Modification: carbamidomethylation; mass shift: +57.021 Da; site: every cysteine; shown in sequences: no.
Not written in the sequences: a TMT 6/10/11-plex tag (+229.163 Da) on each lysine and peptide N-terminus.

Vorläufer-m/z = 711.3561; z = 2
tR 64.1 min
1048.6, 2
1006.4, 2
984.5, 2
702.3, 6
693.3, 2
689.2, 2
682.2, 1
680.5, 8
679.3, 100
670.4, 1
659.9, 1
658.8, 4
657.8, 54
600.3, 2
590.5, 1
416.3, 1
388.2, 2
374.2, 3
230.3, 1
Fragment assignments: y4 at 374.2; a1 at 388.2; b1 at 416.3; parent-H2O^2+ at 702.3; y10 at 1006.4
Possible sequences:
1) WSAM[Oxidation]TPEGAAR	probable, 90%
PTMs: oxidation on M4; Precursor mass error: +0.3 ppm; Explained intensity: 7%; Observed mass: 1420.698 Da; Residues the ladder does not order: S2-E7, G8-R11

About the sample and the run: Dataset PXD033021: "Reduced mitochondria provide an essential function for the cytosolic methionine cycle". The origin of the sample is Paratrimastix pyriformis. Conditions of this sample: material: cells; tmt channels: differential centrifugation subcellular fractions (LOPIT). The peptides come from proteins digested with trypsin. Measured on Orbitrap Fusion (CID). Fragment tolerance: 0.5 m/z.